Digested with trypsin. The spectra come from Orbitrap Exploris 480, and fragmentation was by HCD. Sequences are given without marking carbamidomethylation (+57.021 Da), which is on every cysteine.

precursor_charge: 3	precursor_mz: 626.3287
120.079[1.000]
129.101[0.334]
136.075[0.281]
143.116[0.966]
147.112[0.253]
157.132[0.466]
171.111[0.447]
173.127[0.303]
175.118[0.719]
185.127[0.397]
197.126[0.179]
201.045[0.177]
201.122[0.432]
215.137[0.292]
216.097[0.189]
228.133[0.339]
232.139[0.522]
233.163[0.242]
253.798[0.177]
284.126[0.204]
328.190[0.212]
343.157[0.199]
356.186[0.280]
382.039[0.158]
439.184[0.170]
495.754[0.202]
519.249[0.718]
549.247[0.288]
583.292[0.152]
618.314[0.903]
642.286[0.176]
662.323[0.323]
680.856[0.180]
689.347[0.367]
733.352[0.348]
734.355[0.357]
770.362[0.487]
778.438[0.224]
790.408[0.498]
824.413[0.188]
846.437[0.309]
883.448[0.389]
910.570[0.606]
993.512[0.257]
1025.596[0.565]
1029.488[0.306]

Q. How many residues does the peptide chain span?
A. Number of residues: 20.

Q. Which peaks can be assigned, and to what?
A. 175.118 (y1) | 232.139 (y2) | 519.249 (y5) | 618.314 (y6) | 689.347 (y7) | 790.408 (y8) | 171.111 (b2) | 228.133 (b3) | 356.186 (b5) | 143.116 (a2) | 173.127 (internal VT-CO) | 201.122 (internal VT) | 120.079 (imm. F)

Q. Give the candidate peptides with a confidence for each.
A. AVGGAGLIFTEATAVTADGR
Probability: 99%